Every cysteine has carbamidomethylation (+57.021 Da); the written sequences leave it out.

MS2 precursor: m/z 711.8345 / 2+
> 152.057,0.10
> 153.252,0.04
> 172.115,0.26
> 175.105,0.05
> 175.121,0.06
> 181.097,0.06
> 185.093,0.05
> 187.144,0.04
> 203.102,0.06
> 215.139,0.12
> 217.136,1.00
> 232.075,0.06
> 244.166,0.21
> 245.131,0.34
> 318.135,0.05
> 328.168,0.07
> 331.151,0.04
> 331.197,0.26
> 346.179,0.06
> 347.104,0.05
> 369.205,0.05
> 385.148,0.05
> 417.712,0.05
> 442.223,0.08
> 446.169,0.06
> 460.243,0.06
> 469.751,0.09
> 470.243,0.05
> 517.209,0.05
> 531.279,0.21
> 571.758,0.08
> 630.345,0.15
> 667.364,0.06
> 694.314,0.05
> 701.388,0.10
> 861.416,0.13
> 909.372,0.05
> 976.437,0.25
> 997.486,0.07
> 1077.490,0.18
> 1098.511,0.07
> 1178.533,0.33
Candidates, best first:
- MLTTDCAVAESPK: 99%
Modifications: only the fixed ones; Molecular formula: C58H99N15O22S2; Monoisotopic mass: 1421.6531 Da; Precursor error: +1.0 ppm; Share of listed intensity explained: 73%; Bonds covered: 10 of 12; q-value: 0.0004; Termini: one end was not made by the enzyme; Stretches of unproven order: M1-L2, P12-K13
Peak identities:
m/z 217.14: a2
m/z 245.13: b2
m/z 1178.53: y11
m/z 331.20: y3
m/z 976.44: y9
m/z 244.17: y2
m/z 531.28: y5
m/z 1077.49: y10
m/z 630.35: y6
m/z 861.42: y8
m/z 215.14: int. LT
m/z 701.39: y7
m/z 442.22: y4-H2O
m/z 328.17: b3-H2O
m/z 232.08: int. CA
m/z 460.24: y4
m/z 346.18: b3
m/z 446.17: int. DCAV
m/z 203.10: int. TT
m/z 185.09: int. SP
m/z 347.10: int. DCA
m/z 187.14: int. LT-CO

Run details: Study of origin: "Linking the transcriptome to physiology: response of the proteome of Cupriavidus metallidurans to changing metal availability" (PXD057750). Sample: Cupriavidus metallidurans CH34. Cleavage enzyme: trypsin. The instrument was Orbitrap Exploris 480, and the fragmentation method was HCD.